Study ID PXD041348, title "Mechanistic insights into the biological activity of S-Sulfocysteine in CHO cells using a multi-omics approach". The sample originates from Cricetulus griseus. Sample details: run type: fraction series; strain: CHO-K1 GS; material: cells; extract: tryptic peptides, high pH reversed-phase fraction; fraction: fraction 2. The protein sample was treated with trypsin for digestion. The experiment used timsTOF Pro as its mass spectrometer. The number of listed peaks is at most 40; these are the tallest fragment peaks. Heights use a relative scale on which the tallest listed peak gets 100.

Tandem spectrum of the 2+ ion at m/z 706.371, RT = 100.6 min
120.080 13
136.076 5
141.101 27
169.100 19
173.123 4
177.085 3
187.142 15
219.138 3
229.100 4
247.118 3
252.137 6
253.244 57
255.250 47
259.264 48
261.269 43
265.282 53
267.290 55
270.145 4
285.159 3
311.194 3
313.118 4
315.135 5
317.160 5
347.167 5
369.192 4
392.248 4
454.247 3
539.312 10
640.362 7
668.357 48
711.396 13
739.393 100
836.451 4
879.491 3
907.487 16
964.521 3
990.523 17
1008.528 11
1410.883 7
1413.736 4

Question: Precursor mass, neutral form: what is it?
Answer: A neutral mass of 1410.727 Da follows from (m/z − 1.00728) × 2.

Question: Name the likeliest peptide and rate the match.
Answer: [TMTpro]-SFEAPATINSA
Confidence: firm
Close rivals: none close

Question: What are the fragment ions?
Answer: imm F at 120.08 | y2 at 177.09 | int PAT at 270.15 | b1 at 392.25 | b2 at 539.31 | a3 at 640.36 | b3 at 668.36 | a4 at 711.40 | b4 at 739.39 | b5 at 836.45 | a6 at 879.49 | b6 at 907.49 | b7-H2O at 990.52 | b7 at 1008.53